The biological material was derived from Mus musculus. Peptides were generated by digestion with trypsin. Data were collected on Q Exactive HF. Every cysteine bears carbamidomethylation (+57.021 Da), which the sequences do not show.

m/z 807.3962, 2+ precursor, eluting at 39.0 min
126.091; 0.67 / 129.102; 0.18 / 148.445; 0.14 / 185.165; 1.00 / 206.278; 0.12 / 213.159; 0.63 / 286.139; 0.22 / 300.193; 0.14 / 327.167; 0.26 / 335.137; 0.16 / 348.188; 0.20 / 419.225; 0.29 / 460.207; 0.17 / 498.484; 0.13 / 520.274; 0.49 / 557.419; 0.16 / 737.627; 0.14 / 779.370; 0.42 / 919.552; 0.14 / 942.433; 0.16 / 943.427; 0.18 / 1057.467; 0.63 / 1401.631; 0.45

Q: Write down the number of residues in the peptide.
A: 14 residues.

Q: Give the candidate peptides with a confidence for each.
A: IVSSK[Acetyl]DYCVTANSK
Match probability: 0.99

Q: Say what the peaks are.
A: 348.188 is y(3) +NSK | 419.225 is y(4) +A | 520.274 is y(5) +T | 779.370 is y(7) +CV | 942.433 is y(8) +Y | 1057.467 is y(9) +D | 1401.631 is y(12) +SSK[Acetyl] | 213.159 is b(2) +IV | 300.193 is b(3) +S | 129.102 is y(1)-H2O | 185.165 is a(2) | 286.139 is internal K[Acetyl]D | 460.207 is internal SSK[Acetyl]D | 126.091 is imm. K(ac)-NH3

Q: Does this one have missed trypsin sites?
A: No site was missed.